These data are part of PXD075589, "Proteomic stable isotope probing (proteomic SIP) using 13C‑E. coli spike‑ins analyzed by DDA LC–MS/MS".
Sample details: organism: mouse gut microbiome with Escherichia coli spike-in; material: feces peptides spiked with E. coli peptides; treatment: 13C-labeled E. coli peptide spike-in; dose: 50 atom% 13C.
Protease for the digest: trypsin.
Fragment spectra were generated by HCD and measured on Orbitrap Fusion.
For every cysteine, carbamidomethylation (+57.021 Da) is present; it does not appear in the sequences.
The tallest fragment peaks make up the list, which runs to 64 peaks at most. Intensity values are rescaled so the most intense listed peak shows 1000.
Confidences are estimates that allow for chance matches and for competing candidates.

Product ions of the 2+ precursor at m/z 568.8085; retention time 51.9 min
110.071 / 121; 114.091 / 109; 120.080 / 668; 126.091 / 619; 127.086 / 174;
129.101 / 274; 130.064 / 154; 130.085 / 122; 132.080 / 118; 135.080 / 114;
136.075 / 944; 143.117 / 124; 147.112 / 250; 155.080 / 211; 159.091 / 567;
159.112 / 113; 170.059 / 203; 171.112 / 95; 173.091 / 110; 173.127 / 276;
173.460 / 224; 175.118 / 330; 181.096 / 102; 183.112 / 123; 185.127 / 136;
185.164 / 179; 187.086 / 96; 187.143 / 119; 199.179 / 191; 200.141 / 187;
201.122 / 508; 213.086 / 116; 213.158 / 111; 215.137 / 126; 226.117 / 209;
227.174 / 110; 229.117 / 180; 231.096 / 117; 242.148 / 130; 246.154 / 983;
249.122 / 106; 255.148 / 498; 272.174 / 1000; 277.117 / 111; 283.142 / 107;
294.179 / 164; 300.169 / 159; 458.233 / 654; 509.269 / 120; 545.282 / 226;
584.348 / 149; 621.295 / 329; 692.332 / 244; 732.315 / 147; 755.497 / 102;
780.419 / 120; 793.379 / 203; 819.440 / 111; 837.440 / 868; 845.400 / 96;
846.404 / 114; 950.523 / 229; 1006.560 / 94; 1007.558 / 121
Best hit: WLGGTLTNFK
Certainty: 0.99
Mods: none
Elemental formula: C54H81N13O14
Calculated monoisotopic mass: 1135.6026 Da
Backbone bonds with an ion: 6 of 9
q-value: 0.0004
Measured neutral mass: 1135.602 Da
Stretches of unproven order: G4-L6, T7-N8
Matched peaks:
a2	272.174
y8	837.440
Imm-F	120.080
Imm-W	159.091
y1-H2O	129.101
y1	147.112
y9	950.523
y2	294.179
b2	300.169
y1-NH3	130.085
y4	509.269
y7	780.419